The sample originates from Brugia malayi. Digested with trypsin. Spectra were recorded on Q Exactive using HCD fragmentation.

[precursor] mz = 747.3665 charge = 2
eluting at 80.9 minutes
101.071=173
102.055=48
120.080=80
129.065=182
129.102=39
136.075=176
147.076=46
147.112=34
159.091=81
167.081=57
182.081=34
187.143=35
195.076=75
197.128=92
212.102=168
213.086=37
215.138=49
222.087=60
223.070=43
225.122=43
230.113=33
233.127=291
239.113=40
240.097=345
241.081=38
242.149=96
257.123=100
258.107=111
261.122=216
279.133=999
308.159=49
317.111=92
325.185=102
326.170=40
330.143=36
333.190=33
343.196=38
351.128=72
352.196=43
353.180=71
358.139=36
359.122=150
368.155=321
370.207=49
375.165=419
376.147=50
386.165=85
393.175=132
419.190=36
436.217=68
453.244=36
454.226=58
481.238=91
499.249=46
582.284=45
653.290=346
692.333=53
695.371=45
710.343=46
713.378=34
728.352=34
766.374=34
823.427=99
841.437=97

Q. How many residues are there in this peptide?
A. 12 amino acid residues.

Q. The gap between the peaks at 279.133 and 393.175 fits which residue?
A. Taking the difference yields 114.042, in agreement with asparagine (N), residue mass 114.043.

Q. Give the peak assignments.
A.
182.081 → y1
279.133 → y2
393.175 → y3
653.290 → y5
766.374 → y6
258.107 → b2
386.165 → b3
499.249 → b4
728.352 → b6
841.437 → b7
261.122 → y2-H2O
375.165 → y3-H2O
376.147 → y3-NH3
240.097 → b2-H2O
241.081 → b2-NH3
368.155 → b3-H2O
481.238 → b4-H2O
710.343 → b6-H2O
823.427 → b7-H2O
102.055 → a1
230.113 → a2
187.143 → int TL-CO
197.128 → int TL-H2O
212.102 → int NP
215.138 → int TL
242.149 → int QL
257.123 → int QQ
325.185 → int LQT-H2O
343.196 → int LQT
370.207 → int QQL
101.071 → immonium Q
136.075 → immonium Y

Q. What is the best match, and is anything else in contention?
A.
1. EQQLQTLPYNPY 99%

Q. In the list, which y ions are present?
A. y1, y2, y3, y5 and y6.

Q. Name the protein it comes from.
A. Uncharacterized protein (Bm2837, A0A4E9FJF8), residues 174 to 185.

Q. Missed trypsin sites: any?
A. None.

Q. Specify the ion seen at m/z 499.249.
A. The peak at m/z 499.249 belongs to b4, i.e. the first 4 residues (EQQL), charge 1+.